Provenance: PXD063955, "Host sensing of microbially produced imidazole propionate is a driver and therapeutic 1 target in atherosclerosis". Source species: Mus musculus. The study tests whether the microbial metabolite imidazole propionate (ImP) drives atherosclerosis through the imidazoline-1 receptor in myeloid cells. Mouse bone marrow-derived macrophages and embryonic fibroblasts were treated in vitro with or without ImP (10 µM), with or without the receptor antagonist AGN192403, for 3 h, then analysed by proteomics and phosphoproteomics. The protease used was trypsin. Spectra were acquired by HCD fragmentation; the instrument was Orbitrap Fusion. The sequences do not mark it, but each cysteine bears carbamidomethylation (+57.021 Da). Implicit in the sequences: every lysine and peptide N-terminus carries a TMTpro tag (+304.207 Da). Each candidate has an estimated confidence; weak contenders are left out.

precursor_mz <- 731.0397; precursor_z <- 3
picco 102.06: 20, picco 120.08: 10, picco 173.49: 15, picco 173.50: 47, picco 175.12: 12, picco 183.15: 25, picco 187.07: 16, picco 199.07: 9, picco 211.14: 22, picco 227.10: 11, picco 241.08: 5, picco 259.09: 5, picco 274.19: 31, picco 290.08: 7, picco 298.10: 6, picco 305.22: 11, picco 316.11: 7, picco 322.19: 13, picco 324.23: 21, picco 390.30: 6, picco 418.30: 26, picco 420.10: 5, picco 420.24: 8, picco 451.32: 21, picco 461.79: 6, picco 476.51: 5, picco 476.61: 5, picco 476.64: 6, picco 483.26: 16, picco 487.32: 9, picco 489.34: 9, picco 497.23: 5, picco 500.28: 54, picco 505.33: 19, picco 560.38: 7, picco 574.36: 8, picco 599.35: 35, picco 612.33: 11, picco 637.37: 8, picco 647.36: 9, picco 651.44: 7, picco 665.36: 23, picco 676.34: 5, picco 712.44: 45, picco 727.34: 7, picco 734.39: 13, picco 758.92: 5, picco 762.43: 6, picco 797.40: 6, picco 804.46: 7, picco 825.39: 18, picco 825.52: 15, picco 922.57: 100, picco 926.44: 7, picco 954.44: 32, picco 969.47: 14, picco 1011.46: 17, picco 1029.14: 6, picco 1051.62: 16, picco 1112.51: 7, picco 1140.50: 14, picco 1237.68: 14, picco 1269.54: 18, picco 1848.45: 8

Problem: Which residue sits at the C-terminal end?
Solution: Arginine, symbol R.

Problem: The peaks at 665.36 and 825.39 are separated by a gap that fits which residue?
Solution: The gap equals 160.03 and corresponds to cysteine (C) with carbamidomethylation, which has a residue mass of 160.03.

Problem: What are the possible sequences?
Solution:
- LSCCEGEEPLIVPEVR (confidence 99%)

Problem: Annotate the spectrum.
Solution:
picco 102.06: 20 Imm-E, picco 120.08: 10 n/a, picco 173.49: 15 n/a, picco 173.50: 47 n/a, picco 175.12: 12 y1, picco 183.15: 25 int PL-CO, picco 187.07: 16 int EG, picco 199.07: 9 n/a, picco 211.14: 22 int PL, picco 227.10: 11 int EP, picco 241.08: 5 int EE-H2O, picco 259.09: 5 int EE, picco 274.19: 31 y2, picco 290.08: 7 int CE, picco 298.10: 6 int EGE-H2O, picco 305.22: 11 intact tag, picco 316.11: 7 int EGE, picco 322.19: 13 n/a, picco 324.23: 21 int PLI, picco 390.30: 6 a1, picco 418.30: 26 b1, picco 420.10: 5 n/a, picco 420.24: 8 n/a, picco 451.32: 21 n/a, picco 461.79: 6 y8++, picco 476.51: 5 n/a, picco 476.61: 5 n/a, picco 476.64: 6 n/a, picco 483.26: 16 y4-NH3, picco 487.32: 9 b2-H2O, picco 489.34: 9 n/a, picco 497.23: 5 n/a, picco 500.28: 54 y4, picco 505.33: 19 b2, picco 560.38: 7 n/a, picco 574.36: 8 n/a, picco 599.35: 35 y5, picco 612.33: 11 n/a, picco 637.37: 8 a3, picco 647.36: 9 b3-H2O, picco 651.44: 7 n/a, picco 665.36: 23 b3, picco 676.34: 5 n/a, picco 712.44: 45 y6, picco 727.34: 7 n/a, picco 734.39: 13 n/a, picco 758.92: 5 n/a, picco 762.43: 6 n/a, picco 797.40: 6 a4, picco 804.46: 7 n/a, picco 825.39: 18 b4, picco 825.52: 15 y7, picco 922.57: 100 y8, picco 926.44: 7 a5, picco 954.44: 32 b5, picco 969.47: 14 n/a, picco 1011.46: 17 b6, picco 1029.14: 6 n/a, picco 1051.62: 16 y9, picco 1112.51: 7 a7, picco 1140.50: 14 b7, picco 1237.68: 14 y11, picco 1269.54: 18 b8, picco 1848.45: 8 n/a

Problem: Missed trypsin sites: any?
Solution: It has none.

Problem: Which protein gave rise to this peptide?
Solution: Fibulin-2 (Fbln2, P37889), residues 540 to 555.

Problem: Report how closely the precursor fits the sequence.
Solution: The expected m/z is 731.0401, making the error -0.6 ppm.

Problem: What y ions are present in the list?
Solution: y1, y2, y4, y5, y6, y7, y8, y9 and y11.